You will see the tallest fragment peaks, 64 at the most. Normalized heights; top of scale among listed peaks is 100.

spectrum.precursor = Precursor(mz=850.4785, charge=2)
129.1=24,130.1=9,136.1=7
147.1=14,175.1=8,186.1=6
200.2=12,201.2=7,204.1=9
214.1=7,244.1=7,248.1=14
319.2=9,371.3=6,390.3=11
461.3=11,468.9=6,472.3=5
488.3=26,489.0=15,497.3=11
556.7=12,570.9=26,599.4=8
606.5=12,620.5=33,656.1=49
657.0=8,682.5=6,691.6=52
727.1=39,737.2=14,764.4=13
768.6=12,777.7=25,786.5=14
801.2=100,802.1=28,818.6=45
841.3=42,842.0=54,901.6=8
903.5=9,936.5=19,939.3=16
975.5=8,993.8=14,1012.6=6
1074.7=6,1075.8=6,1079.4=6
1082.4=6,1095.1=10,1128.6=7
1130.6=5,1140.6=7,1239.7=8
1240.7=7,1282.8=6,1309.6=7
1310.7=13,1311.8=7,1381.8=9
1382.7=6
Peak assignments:
147.1	y1
248.1	y2
319.2	y3
390.3	y4
461.3	y5
764.4	y8
901.6	y9
599.4	b5
936.5	b8
468.9	b8^2
497.3	b9^2
1140.6	b10
570.9	b10^2
1239.7	b11
620.5	b11^2
1310.7	b12
656.1	b12^2
1381.8	b13
691.6	b13^2
727.1	b14^2
777.7	b15^2
129.1	y1-H2O
975.5	b9-H2O
1282.8	a12
841.3	p-H2O^2
1240.7	b11+i
1311.8	b12+i
1382.7	b13+i
Hits:
- LRSLESLHGFVAAATK (high, 99%)
Modifications: none; Formula: C76H126N22O22; Calculated mass: 1698.9417 Da; Intensity explained: 48%; Protein: Plectin (Plec, Q9QXS1); Protein positions: 757-772; Neutral mass: 1698.942 Da

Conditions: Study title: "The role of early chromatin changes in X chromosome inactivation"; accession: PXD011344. The sample originates from Mus musculus. Sample details: strain: TX1072 female embryonic stem cell line or derived clone; material: embryonic stem cell nuclear extract; extract: anti-FLAG immunoprecipitation, on-bead digest. Protein digestion was performed with trypsin. These are HCD spectra acquired on Orbitrap Fusion. Fragment tolerance: 0.5 m/z.